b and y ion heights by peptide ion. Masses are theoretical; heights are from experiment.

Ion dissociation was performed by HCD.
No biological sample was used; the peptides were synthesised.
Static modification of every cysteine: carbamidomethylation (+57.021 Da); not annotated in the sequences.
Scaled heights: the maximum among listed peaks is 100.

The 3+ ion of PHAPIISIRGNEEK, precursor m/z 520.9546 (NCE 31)
Mz:147.113, rel_int:21, id:y1; Mz:235.119, rel_int:100, id:b2; Mz:276.155, rel_int:14, id:y2; Mz:306.156, rel_int:17, id:b3
Mz:516.293, rel_int:2, id:b5; Mz:523.285, rel_int:6, id:y9^2; Mz:579.828, rel_int:7, id:y10^2; Mz:628.354, rel_int:97, id:y11^2
Mz:643.354, rel_int:9, id:b12^2; Mz:663.872, rel_int:70, id:y12^2; Mz:707.875, rel_int:7, id:b13^2; Mz:732.402, rel_int:15, id:y13^2
Mz:845.448, rel_int:2, id:y7; Mz:932.480, rel_int:16, id:y8; Mz:1045.564, rel_int:16, id:y9; Mz:1158.648, rel_int:2, id:y10
Mz:1255.700, rel_int:8, id:y11

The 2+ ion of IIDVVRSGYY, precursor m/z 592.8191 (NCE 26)
Mz:182.081, rel_int:7, id:y1; Mz:227.175, rel_int:22, id:b2; Mz:342.202, rel_int:11, id:b3; Mz:345.145, rel_int:2, id:y2
Mz:402.166, rel_int:1, id:y3; Mz:420.751, rel_int:1, id:b8^2; Mz:441.271, rel_int:3, id:b4; Mz:489.198, rel_int:1, id:y4
Mz:502.282, rel_int:1, id:b9^2; Mz:536.277, rel_int:1, id:y9^2; Mz:540.339, rel_int:1, id:b5; Mz:645.299, rel_int:7, id:y5
Mz:696.440, rel_int:3, id:b6; Mz:744.367, rel_int:16, id:y6; Mz:783.472, rel_int:1, id:b7; Mz:840.494, rel_int:4, id:b8
Mz:843.436, rel_int:11, id:y7; Mz:958.463, rel_int:100, id:y8; Mz:1003.557, rel_int:9, id:b9; Mz:1071.547, rel_int:10, id:y9

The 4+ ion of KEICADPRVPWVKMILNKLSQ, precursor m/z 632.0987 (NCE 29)
Mz:147.076, rel_int:16, id:y1; Mz:234.108, rel_int:4, id:y2; Mz:371.229, rel_int:1, id:b3; Mz:473.773, rel_int:1, id:y8^2
Mz:537.821, rel_int:3, id:y9^2; Mz:570.965, rel_int:1, id:b14^3; Mz:589.330, rel_int:3, id:y5; Mz:603.690, rel_int:100, id:y15^3
Mz:676.843, rel_int:1, id:b11^2; Mz:702.414, rel_int:6, id:y6; Mz:717.324, rel_int:50, id:b6; Mz:726.377, rel_int:4, id:b12^2
Mz:756.750, rel_int:2, id:y19^3; Mz:790.424, rel_int:2, id:b13^2; Mz:793.773, rel_int:1, id:b20^3; Mz:799.764, rel_int:4, id:y20^3
Mz:815.499, rel_int:4, id:y7; Mz:946.539, rel_int:4, id:y8

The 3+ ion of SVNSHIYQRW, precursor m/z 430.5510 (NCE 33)
Mz:187.108, rel_int:16, id:b2; Mz:205.097, rel_int:17, id:y1; Mz:361.198, rel_int:6, id:y2; Mz:451.735, rel_int:52, id:y6^2
Mz:489.257, rel_int:27, id:y3; Mz:495.251, rel_int:21, id:y7^2; Mz:543.278, rel_int:6, id:b9^2; Mz:552.273, rel_int:39, id:y8^2
Mz:601.807, rel_int:8, id:y9^2; Mz:652.320, rel_int:100, id:y4; Mz:765.404, rel_int:79, id:y5; Mz:902.463, rel_int:18, id:y6
Mz:989.495, rel_int:5, id:y7

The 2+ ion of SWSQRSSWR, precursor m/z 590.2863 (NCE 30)
Mz:175.119, rel_int:100, id:y1; Mz:274.119, rel_int:85, id:b2; Mz:361.198, rel_int:7, id:y2; Mz:448.230, rel_int:16, id:y3
Mz:453.731, rel_int:8, id:y7^2; Mz:535.262, rel_int:38, id:y4; Mz:546.770, rel_int:9, id:y8^2; Mz:645.310, rel_int:22, id:b5
Mz:819.374, rel_int:29, id:b7; Mz:1005.454, rel_int:68, id:b8

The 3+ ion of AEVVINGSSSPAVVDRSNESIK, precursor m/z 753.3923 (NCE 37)
Mz:147.113, rel_int:33, id:y1; Mz:201.087, rel_int:100, id:b2; Mz:300.155, rel_int:93, id:b3; Mz:347.229, rel_int:16, id:y3
Mz:657.854, rel_int:25, id:y12^2; Mz:744.886, rel_int:16, id:y14^2; Mz:816.913, rel_int:15, id:y16^2; Mz:833.448, rel_int:12, id:y7
Mz:930.477, rel_int:13, id:y18^2; Mz:948.474, rel_int:17, id:y8; Mz:1047.543, rel_int:16, id:y9; Mz:1146.611, rel_int:16, id:y10
Mz:1314.701, rel_int:53, id:y12; Mz:1488.765, rel_int:11, id:y14